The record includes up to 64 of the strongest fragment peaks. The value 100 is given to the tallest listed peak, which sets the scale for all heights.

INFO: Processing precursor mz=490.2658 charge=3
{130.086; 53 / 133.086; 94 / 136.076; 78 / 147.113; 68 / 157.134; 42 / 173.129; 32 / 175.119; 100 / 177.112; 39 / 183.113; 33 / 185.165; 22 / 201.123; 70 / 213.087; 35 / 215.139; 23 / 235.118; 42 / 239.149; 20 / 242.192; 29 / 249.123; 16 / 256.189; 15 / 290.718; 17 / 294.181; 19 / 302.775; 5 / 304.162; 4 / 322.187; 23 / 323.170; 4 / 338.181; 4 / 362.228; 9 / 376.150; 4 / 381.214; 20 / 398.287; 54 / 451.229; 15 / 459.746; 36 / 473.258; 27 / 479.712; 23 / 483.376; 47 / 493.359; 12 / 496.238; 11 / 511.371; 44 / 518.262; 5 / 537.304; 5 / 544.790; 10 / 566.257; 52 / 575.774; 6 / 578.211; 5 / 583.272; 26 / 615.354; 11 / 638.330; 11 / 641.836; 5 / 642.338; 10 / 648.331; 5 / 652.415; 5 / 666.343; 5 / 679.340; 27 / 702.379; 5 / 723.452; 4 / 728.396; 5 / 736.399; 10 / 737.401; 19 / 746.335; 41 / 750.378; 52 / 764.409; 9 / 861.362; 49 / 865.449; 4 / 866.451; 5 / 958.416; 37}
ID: RIKIPDYSDSFK
ID confidence: 99%
Modifications: none
Formula: C67H105N17O20
Monoisotopic mass: 1467.7722 Da
Share of listed intensity explained: 39%
Cleavages seen: 9 of 11
Protein match: Bactericidal permeability-increasing protein (BPI, P17213)
Position in protein: 62-73
Protein's organism: Homo sapiens
Measured neutral mass: 1467.776 Da
Order taken from the database: R1-K3
Peak assignments:
130.09  y1-NH3+
136.08  immonium Y
147.11  y1+
256.19  b4++
294.18  y2+
362.23  b6++
376.15  PDY internal
381.21  y3+
398.29  b3+
479.71  y8++
483.38  a4+
493.36  b4-H2O+
496.24  y4+
511.37  b4+
544.79  b9++
578.21  PDYSD internal
583.27  y5+
648.33  y11-NH3++
723.45  b6+
746.34  y6+
861.36  y7+
958.42  y8+

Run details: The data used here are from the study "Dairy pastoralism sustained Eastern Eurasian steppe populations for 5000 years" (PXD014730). The sample was prepared from Homo sapiens. Sample conditions: material: dental calculus; extract: demineralized, SP3 protein extraction. Peptides were produced with trypsin as the protease. Which instrument? Q Exactive.